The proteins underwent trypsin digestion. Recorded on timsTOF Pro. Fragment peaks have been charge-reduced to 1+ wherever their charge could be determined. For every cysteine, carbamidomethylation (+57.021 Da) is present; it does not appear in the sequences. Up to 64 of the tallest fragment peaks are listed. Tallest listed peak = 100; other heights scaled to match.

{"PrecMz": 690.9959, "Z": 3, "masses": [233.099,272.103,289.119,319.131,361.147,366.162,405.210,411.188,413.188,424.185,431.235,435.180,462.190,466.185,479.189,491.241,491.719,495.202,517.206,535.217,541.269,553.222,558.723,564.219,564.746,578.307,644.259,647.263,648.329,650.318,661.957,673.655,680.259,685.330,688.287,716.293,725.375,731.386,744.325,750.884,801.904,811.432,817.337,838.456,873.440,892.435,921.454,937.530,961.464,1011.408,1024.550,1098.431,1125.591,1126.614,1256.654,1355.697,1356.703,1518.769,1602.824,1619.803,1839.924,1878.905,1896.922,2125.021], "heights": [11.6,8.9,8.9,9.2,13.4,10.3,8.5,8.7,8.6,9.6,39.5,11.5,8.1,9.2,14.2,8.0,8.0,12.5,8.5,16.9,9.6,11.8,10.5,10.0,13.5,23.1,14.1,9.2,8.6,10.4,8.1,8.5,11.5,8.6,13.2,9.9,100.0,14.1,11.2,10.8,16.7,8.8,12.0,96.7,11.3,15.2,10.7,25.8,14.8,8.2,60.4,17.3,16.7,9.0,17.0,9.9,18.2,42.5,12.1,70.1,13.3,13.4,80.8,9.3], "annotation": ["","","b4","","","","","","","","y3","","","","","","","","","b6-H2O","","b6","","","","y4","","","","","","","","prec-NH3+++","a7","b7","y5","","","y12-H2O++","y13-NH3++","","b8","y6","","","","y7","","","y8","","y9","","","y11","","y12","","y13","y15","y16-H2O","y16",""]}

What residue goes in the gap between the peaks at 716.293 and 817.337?
Between the peaks lies a gap of 101.044, matching threonine (T), for which the residue mass is 101.048.

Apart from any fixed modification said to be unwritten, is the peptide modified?
None.

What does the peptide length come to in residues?
Residues: 18.

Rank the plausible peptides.
SSGGYTYTETSVLFFHFK
Confidence: 0.99